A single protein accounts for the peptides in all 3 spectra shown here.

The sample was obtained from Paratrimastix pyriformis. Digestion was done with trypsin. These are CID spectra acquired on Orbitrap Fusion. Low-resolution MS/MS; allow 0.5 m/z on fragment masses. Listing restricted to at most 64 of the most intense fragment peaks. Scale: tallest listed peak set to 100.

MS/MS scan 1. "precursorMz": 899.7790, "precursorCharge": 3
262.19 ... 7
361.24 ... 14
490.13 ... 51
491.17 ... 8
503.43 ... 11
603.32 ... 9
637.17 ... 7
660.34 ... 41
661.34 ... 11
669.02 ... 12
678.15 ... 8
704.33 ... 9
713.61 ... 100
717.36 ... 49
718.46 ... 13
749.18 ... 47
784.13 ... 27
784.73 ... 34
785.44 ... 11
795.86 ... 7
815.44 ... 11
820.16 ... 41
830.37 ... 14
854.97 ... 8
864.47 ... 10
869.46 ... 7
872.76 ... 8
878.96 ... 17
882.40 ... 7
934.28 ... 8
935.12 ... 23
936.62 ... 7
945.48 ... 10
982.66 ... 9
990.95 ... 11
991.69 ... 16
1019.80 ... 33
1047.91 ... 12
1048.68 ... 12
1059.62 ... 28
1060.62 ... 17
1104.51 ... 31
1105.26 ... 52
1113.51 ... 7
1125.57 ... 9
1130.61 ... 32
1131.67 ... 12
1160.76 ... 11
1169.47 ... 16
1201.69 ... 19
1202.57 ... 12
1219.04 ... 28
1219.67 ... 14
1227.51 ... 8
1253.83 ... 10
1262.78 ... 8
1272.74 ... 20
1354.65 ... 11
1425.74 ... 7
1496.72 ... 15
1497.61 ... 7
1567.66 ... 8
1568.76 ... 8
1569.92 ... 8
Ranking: {"[+229.1629]-LC[+57.0215]PTNYM[+15.9949]TQAAAANDLGGIEVSR": "99%"}
Ions assigned: {"y2": 262.19, "y3": 361.24, "y4": 490.13, "y5": 603.32, "y6": 660.34, "y7": 717.36, "y8": 830.37, "y9": 945.48, "y10": 1059.62, "y11": 1130.61, "y12": 1201.69, "y13": 1272.74, "y13(2+)": 637.17, "b2": 503.43, "b5": 815.44, "b7": 1125.57, "b9": 1354.65, "b10": 1425.74, "b10(2+)": 713.61, "b11": 1496.72, "b11(2+)": 749.18, "b12": 1567.66, "b12(2+)": 784.73, "b13(2+)": 820.16, "b15(2+)": 934.28, "b16(2+)": 990.95, "b17(2+)": 1019.80, "b18(2+)": 1047.91, "b19(2+)": 1104.51, "b21(2+)": 1219.04, "y11-17": 1113.51, "y4 iso1": 491.17, "y6 iso1": 661.34, "y7 iso1": 718.46, "y10 iso1": 1060.62, "y11 iso1": 1131.67, "y12 iso1": 1202.57, "b11 iso1": 1497.61, "b12 iso1": 1568.76}

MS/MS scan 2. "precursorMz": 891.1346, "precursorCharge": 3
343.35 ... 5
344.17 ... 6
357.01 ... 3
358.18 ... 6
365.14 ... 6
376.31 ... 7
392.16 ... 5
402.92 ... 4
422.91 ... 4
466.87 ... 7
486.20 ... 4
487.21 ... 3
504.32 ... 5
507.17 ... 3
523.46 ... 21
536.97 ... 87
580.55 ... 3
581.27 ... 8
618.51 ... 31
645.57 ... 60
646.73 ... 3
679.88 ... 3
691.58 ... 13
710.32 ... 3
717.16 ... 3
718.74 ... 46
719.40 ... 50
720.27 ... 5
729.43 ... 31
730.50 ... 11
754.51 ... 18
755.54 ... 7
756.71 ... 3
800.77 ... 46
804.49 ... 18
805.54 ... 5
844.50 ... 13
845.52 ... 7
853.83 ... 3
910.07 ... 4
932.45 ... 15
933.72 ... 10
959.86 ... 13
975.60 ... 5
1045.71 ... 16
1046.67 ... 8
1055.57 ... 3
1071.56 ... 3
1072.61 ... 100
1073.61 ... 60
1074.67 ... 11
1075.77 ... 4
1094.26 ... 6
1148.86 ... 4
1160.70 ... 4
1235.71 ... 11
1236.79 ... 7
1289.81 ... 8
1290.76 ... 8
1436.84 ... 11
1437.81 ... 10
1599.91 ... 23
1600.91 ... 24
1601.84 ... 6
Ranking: {"[+229.1629]-SLNFIQIDEFYPMDPQQK[+229.1629]": "99%"}
Ions assigned: {"y1": 376.31, "y2": 504.32, "y4": 729.43, "y5": 844.50, "y5(2+)": 422.91, "y6": 975.60, "y7": 1072.61, "y7(2+)": 536.97, "y8": 1235.71, "y8(2+)": 618.51, "b4": 691.58, "b5": 804.49, "b6": 932.45, "b7": 1045.71, "b7(2+)": 523.46, "b8": 1160.70, "b9": 1289.81, "b9(2+)": 645.57, "b10": 1436.84, "b10(2+)": 718.74, "b11": 1599.91, "b11(2+)": 800.77, "b17(2+)": 1148.86, "y4 iso1": 730.50, "b5 iso1": 805.54, "y5 iso1": 845.52, "b7 iso1": 1046.67, "y7 iso1": 1073.61, "y8 iso1": 1236.79, "b10 iso1": 1437.81, "b11 iso1": 1600.91}

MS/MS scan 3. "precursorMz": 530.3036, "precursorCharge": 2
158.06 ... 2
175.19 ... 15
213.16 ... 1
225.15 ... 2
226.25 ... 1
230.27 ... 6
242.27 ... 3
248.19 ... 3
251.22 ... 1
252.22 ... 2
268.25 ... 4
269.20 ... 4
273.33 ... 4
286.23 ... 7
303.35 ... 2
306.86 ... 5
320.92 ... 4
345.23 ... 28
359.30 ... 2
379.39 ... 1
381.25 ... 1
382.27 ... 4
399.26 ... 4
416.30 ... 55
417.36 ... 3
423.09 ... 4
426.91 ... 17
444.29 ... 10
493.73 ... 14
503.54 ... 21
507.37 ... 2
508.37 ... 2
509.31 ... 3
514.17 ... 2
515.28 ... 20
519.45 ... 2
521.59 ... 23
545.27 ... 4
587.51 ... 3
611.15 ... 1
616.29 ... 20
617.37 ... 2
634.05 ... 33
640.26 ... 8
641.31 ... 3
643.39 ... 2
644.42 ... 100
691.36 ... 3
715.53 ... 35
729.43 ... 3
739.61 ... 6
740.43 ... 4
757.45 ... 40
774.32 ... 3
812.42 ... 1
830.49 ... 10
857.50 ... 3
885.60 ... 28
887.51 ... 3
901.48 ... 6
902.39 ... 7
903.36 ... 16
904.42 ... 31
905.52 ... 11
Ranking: {"[+229.1629]-DVAEIQR": "99%"}
Ions assigned: {"y1": 175.19, "y2": 303.35, "y4": 545.27, "y4(2+)": 273.33, "y5": 616.29, "y6": 715.53, "b1": 345.23, "b2": 444.29, "b3": 515.28, "b4": 644.42, "b5": 757.45, "b6": 885.60, "y1-17": 158.06, "y2-17": 286.23, "y3-17": 399.26, "a5": 729.43, "a6": 857.50, "y3 or a2": 416.30, "p-18(2+)": 521.59, "y5 iso1": 617.37}

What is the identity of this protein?
Glucosamine-6-phosphate deaminase (PAPYR_5649, A0ABQ8UHG3).

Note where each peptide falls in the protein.
SLNFIQIDEFYPMDPQQK (102-119), LCPTNYMTQAAAANDLGGIEVSR (243-265), DVAEIQR (596-602).

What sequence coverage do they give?
48 out of 822 residues (6%).